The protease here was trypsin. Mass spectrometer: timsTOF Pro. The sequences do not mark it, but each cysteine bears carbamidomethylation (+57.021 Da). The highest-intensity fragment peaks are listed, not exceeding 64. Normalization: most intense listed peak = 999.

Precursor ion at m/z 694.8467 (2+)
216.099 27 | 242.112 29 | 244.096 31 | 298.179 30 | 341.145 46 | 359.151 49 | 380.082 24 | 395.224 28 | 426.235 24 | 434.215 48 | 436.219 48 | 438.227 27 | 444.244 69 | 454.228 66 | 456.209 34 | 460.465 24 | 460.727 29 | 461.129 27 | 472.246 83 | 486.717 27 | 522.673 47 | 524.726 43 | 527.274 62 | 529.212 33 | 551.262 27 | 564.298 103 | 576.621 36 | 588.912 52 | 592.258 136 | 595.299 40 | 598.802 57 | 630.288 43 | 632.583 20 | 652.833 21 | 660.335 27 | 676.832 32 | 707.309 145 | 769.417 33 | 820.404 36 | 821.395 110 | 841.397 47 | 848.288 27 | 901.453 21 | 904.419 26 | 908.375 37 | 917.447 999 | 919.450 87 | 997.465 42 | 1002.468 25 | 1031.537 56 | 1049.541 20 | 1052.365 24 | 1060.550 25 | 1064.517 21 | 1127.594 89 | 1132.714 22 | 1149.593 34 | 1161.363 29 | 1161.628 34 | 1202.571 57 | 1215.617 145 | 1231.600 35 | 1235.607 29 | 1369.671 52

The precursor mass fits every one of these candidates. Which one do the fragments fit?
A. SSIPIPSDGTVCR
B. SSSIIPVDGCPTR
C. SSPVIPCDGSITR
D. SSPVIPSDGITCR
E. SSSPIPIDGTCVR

E - SSSPIPIDGTCVR. Matches among the b and y ions: 3 for A, 2 for B, 0 for C, 0 for D and 8 for E.

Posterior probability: 99%
Assigned peaks: 434.215 -> y3, 707.309 -> y6, 820.404 -> y7, 917.447 -> y8, 1127.594 -> y10, 564.298 -> y10^2, 359.151 -> b4, 472.246 -> b5, 598.802 -> y11-H2O^2, 244.096 -> b3-H2O, 341.145 -> b4-H2O, 454.228 -> b5-H2O, 444.244 -> a5